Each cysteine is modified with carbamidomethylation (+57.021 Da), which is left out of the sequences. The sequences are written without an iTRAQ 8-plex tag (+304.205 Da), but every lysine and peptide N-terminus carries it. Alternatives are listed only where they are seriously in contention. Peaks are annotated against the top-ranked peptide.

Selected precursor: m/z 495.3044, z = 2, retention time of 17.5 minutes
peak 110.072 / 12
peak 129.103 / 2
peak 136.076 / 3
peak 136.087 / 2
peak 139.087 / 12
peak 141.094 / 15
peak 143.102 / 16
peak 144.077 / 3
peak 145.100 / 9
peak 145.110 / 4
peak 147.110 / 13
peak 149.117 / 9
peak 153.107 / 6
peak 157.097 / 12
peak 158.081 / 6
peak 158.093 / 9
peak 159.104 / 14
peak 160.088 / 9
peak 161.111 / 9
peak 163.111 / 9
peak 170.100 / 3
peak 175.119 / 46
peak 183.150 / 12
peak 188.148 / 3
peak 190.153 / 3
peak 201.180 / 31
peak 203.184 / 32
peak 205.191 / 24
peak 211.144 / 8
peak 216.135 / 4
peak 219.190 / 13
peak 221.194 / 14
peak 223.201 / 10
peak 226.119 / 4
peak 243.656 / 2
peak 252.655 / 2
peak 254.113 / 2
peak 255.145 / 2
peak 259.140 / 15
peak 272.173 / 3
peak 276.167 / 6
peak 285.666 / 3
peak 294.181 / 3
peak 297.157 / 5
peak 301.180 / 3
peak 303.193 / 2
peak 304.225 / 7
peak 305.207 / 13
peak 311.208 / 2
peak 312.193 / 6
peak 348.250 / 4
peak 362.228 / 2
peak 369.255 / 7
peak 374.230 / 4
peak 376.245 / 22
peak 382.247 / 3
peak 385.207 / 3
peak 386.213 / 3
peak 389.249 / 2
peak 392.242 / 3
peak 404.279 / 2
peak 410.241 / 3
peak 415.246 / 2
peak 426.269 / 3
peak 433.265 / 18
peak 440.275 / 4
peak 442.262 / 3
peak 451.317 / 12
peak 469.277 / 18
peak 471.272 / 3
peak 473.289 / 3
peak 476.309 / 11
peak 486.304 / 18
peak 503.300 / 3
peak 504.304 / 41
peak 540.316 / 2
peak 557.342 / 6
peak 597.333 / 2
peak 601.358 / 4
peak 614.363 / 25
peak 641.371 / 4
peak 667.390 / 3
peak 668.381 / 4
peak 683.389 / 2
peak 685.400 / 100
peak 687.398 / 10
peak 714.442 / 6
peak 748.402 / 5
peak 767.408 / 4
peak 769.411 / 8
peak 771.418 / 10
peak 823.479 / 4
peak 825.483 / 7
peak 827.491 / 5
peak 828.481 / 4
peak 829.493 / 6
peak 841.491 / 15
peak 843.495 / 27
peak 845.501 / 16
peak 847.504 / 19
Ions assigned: y1 (175.119), y2 (276.167), y3 (389.249), y4 (486.304), y4(2+) (243.656), y5 (557.342), y6 (614.363), b1 (376.245), b2 (433.265), b3 (504.304), b4 (601.358), b5 (714.442), y1-NH3 (158.093), y2-NH3 (259.140), y4-NH3 (469.277), y5-NH3 (540.316), y6-NH3 (597.333), a1 (348.250), a3 (476.309), int(GAP) (226.119), int(PIT-H2O) (294.181), int(PIT) (312.193)
Peptide: AGAPITR, very high
Molecular formula: C36[13C]7H76N13[15N]O12; Calculated mass: 988.5972 Da; Precursor mass error: -3.0 ppm; Share of listed intensity explained: 28%; Bond coverage: 6 of 6; Order taken from the database: none

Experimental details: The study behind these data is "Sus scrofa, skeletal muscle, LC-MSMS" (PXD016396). Organism: Sus scrofa domesticus. Experimental condition: run type: fraction series; strain: Duroc x Landrace x Large White crossbred; material: longissimus dorsi skeletal muscle; multiplexed diets: control (1.31% lysine), lysine deficiency (0.83% lysine), lysine rescue, pooled reference; fraction: 14. The digesting enzyme was trypsin. The measurements used Orbitrap Fusion as the mass spectrometer and HCD for fragmentation.